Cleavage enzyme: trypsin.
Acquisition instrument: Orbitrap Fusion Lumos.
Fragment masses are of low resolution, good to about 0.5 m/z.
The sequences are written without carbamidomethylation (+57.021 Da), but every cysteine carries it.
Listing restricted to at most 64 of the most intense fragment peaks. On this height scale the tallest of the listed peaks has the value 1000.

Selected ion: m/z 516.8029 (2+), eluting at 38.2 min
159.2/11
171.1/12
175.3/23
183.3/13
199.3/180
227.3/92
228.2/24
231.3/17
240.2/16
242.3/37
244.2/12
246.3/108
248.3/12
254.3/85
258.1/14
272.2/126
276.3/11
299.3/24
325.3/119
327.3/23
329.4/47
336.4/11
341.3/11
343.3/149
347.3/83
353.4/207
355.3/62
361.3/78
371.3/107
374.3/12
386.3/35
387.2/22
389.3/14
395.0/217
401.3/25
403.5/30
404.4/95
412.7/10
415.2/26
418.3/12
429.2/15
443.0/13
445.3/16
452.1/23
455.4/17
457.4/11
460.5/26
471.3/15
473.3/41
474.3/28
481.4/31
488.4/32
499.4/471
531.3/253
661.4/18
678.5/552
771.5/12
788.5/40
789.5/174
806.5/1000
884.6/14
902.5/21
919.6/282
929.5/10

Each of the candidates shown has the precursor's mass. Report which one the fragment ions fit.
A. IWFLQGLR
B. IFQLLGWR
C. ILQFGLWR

Candidate C.

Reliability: 99%
Explained peaks: 175.3 (y(1)), 199.3 (a(2)), 227.3 (b(2)), 327.3 (a(3)), 343.3 (y(2)-H2O), 355.3 (b(3)), 361.3 (y(2)), 460.5 (y(7)++), 531.3 (y(4)), 678.5 (y(5)), 788.5 (y(6)-H2O), 789.5 (y(6)-NH3), 806.5 (y(6)), 902.5 (y(7)-NH3), 919.6 (y(7))